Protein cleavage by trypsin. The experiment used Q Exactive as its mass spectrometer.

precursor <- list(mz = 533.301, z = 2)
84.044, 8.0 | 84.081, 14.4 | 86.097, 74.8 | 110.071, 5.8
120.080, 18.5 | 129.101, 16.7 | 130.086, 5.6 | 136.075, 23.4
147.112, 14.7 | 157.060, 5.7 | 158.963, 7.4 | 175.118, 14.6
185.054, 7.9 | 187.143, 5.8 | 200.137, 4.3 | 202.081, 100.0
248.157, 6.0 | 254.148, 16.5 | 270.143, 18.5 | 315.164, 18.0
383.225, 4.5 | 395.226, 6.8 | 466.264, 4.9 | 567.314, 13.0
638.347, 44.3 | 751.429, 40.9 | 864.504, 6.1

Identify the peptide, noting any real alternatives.
SNILATAFTK [99%]

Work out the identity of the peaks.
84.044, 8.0 n/a | 84.081, 14.4 imm(K-NH3) | 86.097, 74.8 imm(L/I) | 110.071, 5.8 n/a
120.080, 18.5 imm(F) | 129.101, 16.7 y(1)-H2O | 130.086, 5.6 y(1)-NH3 | 136.075, 23.4 n/a
147.112, 14.7 y(1) | 157.060, 5.7 n/a | 158.963, 7.4 n/a | 175.118, 14.6 n/a
185.054, 7.9 b(2)-NH3 | 187.143, 5.8 n/a | 200.137, 4.3 n/a | 202.081, 100.0 b(2)
248.157, 6.0 y(2) | 254.148, 16.5 n/a | 270.143, 18.5 n/a | 315.164, 18.0 b(3)
383.225, 4.5 n/a | 395.226, 6.8 y(3) | 466.264, 4.9 y(4) | 567.314, 13.0 y(5)
638.347, 44.3 y(6) | 751.429, 40.9 y(7) | 864.504, 6.1 n/a

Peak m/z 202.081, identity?
Ion: b(2). m/z: 202.081. Corresponds to the first 2 residues (SN), charge 1+.

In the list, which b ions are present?
b2 and b3.